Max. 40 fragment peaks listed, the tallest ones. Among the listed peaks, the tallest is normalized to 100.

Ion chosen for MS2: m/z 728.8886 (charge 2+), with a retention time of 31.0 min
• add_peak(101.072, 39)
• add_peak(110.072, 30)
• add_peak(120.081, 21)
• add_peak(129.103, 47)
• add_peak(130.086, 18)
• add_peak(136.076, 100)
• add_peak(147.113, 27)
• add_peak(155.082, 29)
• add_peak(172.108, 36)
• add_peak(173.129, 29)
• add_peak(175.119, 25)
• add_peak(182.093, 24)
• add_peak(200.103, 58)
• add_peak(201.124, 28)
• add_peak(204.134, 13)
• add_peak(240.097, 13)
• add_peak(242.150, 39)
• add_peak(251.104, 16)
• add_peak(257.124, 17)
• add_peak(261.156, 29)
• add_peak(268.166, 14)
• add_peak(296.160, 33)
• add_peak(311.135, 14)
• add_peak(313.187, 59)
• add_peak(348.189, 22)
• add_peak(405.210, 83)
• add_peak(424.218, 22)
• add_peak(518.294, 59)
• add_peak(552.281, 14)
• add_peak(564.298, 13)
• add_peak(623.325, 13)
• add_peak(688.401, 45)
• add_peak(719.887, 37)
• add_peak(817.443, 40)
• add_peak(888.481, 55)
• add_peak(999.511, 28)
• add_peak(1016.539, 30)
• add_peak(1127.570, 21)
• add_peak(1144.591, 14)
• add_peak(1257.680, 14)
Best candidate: QALQQAEGIIGSGGK [90%]
PTMs: none
Theoretical neutral mass: 1455.7682 Da
Precursor error: -3.8 ppm
Intensity explained: 73%
Cleavages seen: 12 of 14
Order taken from the database: Q1-A2, G8-I9
Peak labels: a1 (101.072); y1-H2O (129.103); y1-NH3 (130.086); y1 (147.113); a2 (172.108); b2-H2O (182.093); b2 (200.103); y2 (204.134); internal LQ (242.150); internal QQ (257.124); y3 (261.156); b3-NH3 (296.160); b3 (313.187); y4 (348.189); y5 (405.210); b4-NH3 (424.218); y6 (518.294); b5-NH3 (552.281); y8 (688.401); precursor-H2O^2 (719.887); y9 (817.443); y10 (888.481); y11-NH3 (999.511); y11 (1016.539); y12-NH3 (1127.570); y12 (1144.591); y13 (1257.680)

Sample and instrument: Digest: trypsin. Data were collected on Q Exactive.